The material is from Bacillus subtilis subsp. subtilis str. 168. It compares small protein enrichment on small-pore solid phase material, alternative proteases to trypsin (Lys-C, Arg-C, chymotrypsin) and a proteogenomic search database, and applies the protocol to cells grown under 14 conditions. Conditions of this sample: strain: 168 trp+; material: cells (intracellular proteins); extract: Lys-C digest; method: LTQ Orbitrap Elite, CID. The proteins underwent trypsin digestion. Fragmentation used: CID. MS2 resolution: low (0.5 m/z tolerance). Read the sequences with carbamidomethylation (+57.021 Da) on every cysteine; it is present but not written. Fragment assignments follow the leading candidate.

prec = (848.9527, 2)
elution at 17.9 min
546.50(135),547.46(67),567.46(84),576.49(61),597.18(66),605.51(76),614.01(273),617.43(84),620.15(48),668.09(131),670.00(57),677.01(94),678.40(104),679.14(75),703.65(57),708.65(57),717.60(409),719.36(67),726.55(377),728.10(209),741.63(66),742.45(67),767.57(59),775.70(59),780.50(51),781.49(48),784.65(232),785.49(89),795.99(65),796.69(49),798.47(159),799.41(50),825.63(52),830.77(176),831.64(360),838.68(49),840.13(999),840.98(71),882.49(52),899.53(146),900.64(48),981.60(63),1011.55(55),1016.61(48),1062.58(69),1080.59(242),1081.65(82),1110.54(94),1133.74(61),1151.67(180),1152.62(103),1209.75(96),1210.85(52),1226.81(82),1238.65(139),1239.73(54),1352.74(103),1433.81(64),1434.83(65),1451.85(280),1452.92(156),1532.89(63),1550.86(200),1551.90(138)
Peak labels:
- 546.50: y5
- 617.43: y6
- 899.53: y9
- 1226.81: y12
- 614.01: y12++
- 678.40: y13++
- 728.10: y14++
- 784.65: y15++
- 798.47: b7
- 1080.59: b10
- 1151.67: b11
- 1238.65: b12
- 1352.74: b13
- 677.01: b13++
- 1451.85: b14
- 726.55: b14++
- 1550.86: b15
- 882.49: y9-NH3
- 1209.75: y12-NH3
- 780.50: b7-H2O
- 1062.58: b10-H2O
- 1133.74: b11-H2O
- 1433.81: b14-H2O
- 1434.83: b14-NH3
- 717.60: b14-H2O++
- 1532.89: b15-H2O
- 840.13: precursor-H2O++
- 799.41: b7 iso1
- 900.64: y9 iso1
- 1081.65: b10 iso1
- 1152.62: b11 iso1
- 1210.85: y12-NH3 iso1
- 1239.73: b12 iso1
- 1452.92: b14 iso1
- 1551.90: b15 iso1
Possible identities:
- EIVEGNRGPQASNVVK (confident)
Molecular formula: C71H121N23O25 | Calculated mass: 1695.8904 Da | Precursor mass error: +0.3 ppm | Matched intensity: 71% | Protein: Cold shock protein CspD (cspD, P51777)